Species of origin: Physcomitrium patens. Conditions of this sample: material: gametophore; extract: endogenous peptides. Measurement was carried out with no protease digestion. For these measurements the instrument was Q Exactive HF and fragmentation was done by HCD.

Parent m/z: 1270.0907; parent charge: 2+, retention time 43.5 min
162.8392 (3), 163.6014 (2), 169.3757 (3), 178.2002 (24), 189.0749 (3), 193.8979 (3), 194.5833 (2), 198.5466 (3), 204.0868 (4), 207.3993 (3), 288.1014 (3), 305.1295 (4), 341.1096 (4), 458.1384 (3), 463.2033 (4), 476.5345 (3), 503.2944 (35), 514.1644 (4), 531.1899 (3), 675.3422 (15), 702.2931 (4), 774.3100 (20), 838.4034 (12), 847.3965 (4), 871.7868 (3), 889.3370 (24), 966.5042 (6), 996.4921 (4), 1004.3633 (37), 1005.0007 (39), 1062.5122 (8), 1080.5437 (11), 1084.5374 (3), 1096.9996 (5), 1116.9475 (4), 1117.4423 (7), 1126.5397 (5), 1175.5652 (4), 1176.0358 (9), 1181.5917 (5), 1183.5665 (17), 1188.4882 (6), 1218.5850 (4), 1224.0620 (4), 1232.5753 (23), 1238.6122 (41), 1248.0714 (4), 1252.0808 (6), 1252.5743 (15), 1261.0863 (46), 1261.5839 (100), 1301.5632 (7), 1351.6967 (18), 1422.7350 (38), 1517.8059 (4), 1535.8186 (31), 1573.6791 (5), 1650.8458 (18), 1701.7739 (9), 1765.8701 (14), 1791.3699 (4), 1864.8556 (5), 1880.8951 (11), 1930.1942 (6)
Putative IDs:
1. [+42.0106]-MNQDKDDDIALGTNKYGDRSALG (prob. 99%)
PTMs: acetylation on the N-terminus
Elemental formula: C104H167N31O41S
Calculated mass: 2538.1656 Da
Error: +0.5 ppm
Share of listed intensity explained: 84%
Bond coverage: 20 of 22
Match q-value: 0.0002
Measured neutral mass: 2538.167 Da
Stretches of unproven order: G17-D18, S20-A21
Ion assignments:
162.8392 3 ?
163.6014 2 ?
169.3757 3 ?
178.2002 24 ?
189.0749 3 ?
193.8979 3 ?
194.5833 2 ?
198.5466 3 ?
204.0868 4 ?
207.3993 3 ?
288.1014 3 b(2)
305.1295 4 ?
341.1096 4 ?
458.1384 3 ?
463.2033 4 ?
476.5345 3 ?
503.2944 35 y(5)
514.1644 4 b(4)-NH3
531.1899 3 b(4)
675.3422 15 y(7)
702.2931 4 ?
774.3100 20 b(6)
838.4034 12 y(8)
847.3965 4 ?
871.7868 3 ?
889.3370 24 b(7)
966.5042 6 y(9)
996.4921 4 y(19)-NH3^2
1004.3633 37 b(8)
1005.0007 39 y(19)^2
1062.5122 8 y(20)^2
1080.5437 11 y(10)
1084.5374 3 ?
1096.9996 5 b(19)^2
1116.9475 4 ?
1117.4423 7 b(9)
1126.5397 5 y(21)^2
1175.5652 4 ?
1176.0358 9 b(21)^2
1181.5917 5 y(11)
1183.5665 17 y(22)^2
1188.4882 6 b(10)
1218.5850 4 ?
1224.0620 4 b(22)-NH3^2
1232.5753 23 b(22)^2
1238.6122 41 y(12)
1248.0714 4 ?
1252.0808 6 ?
1252.5743 15 ?
1261.0863 46 precursor-H2O^2
1261.5839 100 precursor-NH3^2
1301.5632 7 b(11)
1351.6967 18 y(13)
1422.7350 38 y(14)
1517.8059 4 y(15)-H2O
1535.8186 31 y(15)
1573.6791 5 b(14)
1650.8458 18 y(16)
1701.7739 9 b(15)
1765.8701 14 y(17)
1791.3699 4 ?
1864.8556 5 b(16)
1880.8951 11 y(18)
1930.1942 6 ?